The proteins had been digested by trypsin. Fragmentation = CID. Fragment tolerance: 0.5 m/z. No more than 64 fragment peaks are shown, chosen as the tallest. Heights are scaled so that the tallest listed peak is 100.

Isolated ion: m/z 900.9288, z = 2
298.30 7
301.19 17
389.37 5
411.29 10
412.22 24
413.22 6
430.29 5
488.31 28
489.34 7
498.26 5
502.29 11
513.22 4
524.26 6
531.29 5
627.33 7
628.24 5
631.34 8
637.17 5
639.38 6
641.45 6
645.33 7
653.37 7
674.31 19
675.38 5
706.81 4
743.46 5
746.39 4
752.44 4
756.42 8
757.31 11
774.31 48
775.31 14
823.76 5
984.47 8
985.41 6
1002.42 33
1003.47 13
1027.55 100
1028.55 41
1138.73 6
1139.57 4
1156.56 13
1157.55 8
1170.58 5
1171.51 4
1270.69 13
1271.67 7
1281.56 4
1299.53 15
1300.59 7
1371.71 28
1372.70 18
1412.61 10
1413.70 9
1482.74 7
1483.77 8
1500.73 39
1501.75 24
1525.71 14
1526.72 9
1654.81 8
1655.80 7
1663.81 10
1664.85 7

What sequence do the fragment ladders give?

Precursor m/z 900.9288 at 2+ works out to 1799.843 Da neutral mass.

y ions in order from the C-terminus, measured from water plus a proton (19.018):
y(n) 389.37: +370.35 = a gap, not read here
y(n) 502.29: +112.92 = L/I
y(n) 631.34: +129.05 = E
y(n) 1027.55: +396.21 = a gap, not read here
y(n) 1156.56: +129.01 = E
y(n) 1270.69: +114.13 = N
y(n) 1371.71: +101.02 = T
y(n) 1500.73: +129.02 = E
y(n) 1663.81: +163.08 = Y
Last y -> MH+ (whole peptide): 137.04 = H

b series | from N-terminus | start H+ (1.007):
b2 301.19: +300.18 = a gap (could be H + Y, or N + W, in either order)
b3 430.29: +129.10 = E
b4 531.29: +101.00 = T
b5 645.33: +114.04 = N
b6 774.31: +128.98 = E
b8 1002.42: +228.11 = a gap (could be D + L/I, or E + V, or M + P, or N + N, in either order)
b10 1170.58: +168.16 = a gap (could be A + P, in either order)
b11 1299.53: +128.95 = E
b12 1412.61: +113.08 = L/I
b13 1525.71: +113.10 = L/I
b14 1654.81: +129.10 = E
Interval from the last b ion to the full peptide (MH+ less H2O): 128.03 = K/Q

Putting the steps together: HYETNE{228.11}{168.16}ELLE(K/Q). This is not a full sequence. Each L may be isoleucine.

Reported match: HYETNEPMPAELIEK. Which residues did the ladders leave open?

PM weighs 228.093, for the gap of 228.11.
PA weighs 168.090, for the gap of 168.16.
Peptide mass: 1799.840 Da (calculated).

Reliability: firm, 99%
Interpreted peaks: b2 at 301.19 | y3 at 389.37 | b3-H2O at 412.22 | b3-H2O isotope at 413.22 | b3 at 430.29 | y4 at 502.29 | b4-H2O at 513.22 | b4 at 531.29 | b5-H2O at 627.33 | y5 at 631.34 | b5 at 645.33 | b12++ at 706.81 | a6 at 746.39 | b6-H2O at 756.42 | b6-NH3 at 757.31 | b6 at 774.31 | b6 isotope at 775.31 | b8-H2O at 984.47 | b8 at 1002.42 | b8 isotope at 1003.47 | y9 at 1027.55 | y9 isotope at 1028.55 | y10-H2O at 1138.73 | y10 at 1156.56 | y10 isotope at 1157.55 | b10 at 1170.58 | b10 isotope at 1171.51 | y11 at 1270.69 | y11 isotope at 1271.67 | b11-H2O at 1281.56 | b11 at 1299.53 | b11 isotope at 1300.59 | y12 at 1371.71 | y12 isotope at 1372.70 | b12 at 1412.61 | b12 isotope at 1413.70 | y13-H2O at 1482.74 | y13-NH3 at 1483.77 | y13 at 1500.73 | y13 isotope at 1501.75 | b13 at 1525.71 | b13 isotope at 1526.72 | b14 at 1654.81 | b14 isotope at 1655.80 | y14 at 1663.81 | y14 isotope at 1664.85